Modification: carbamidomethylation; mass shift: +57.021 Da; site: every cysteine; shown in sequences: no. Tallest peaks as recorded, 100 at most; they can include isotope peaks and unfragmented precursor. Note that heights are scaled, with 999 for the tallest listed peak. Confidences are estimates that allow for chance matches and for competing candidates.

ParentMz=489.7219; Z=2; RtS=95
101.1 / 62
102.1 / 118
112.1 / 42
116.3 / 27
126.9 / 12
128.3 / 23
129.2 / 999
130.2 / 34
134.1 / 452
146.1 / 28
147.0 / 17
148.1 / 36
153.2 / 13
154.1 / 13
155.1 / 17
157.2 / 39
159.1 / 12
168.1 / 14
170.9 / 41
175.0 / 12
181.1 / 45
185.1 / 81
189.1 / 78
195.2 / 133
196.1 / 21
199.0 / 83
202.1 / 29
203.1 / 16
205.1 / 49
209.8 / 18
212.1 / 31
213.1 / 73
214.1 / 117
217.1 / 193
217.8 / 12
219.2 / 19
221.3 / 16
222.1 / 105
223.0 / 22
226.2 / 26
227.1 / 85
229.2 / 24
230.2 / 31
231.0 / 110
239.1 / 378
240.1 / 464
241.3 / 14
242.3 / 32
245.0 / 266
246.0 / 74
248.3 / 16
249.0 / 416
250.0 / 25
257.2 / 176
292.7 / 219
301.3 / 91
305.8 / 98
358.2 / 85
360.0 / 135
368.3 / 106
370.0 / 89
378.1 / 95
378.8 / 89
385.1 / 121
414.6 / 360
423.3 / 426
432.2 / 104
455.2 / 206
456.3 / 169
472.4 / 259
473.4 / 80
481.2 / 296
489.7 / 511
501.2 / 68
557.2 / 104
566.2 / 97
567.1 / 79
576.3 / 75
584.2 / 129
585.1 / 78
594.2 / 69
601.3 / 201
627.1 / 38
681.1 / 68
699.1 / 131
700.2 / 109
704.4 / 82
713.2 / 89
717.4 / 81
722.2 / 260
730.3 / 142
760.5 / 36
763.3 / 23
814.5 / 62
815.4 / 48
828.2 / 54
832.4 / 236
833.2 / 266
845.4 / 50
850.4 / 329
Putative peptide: KQKTDEDD - 99%
Mods: none; Bond coverage: 6 of 7; Precursor neutral mass: 977.429 Da; Stretches of unproven order: T4-D5
Explained peaks:
ion	m/z
b2-17	240.1
y1	134.1
b7^2	423.3
y2	249.0
b2-18	239.1
y7	850.4
y6	722.2
y7-18	832.4
b5	601.3
b2	257.2
b6	730.3
b3	385.1
b3-17	368.3
y3	378.1
y5	594.2
a1	101.1
b7	845.4
a2	229.2

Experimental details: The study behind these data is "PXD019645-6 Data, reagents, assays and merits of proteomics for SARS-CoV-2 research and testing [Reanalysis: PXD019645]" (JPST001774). Proteins were cut into peptides with trypsin. Which instrument? Orbitrap Fusion Lumos. Fragment tolerance: 0.5 m/z.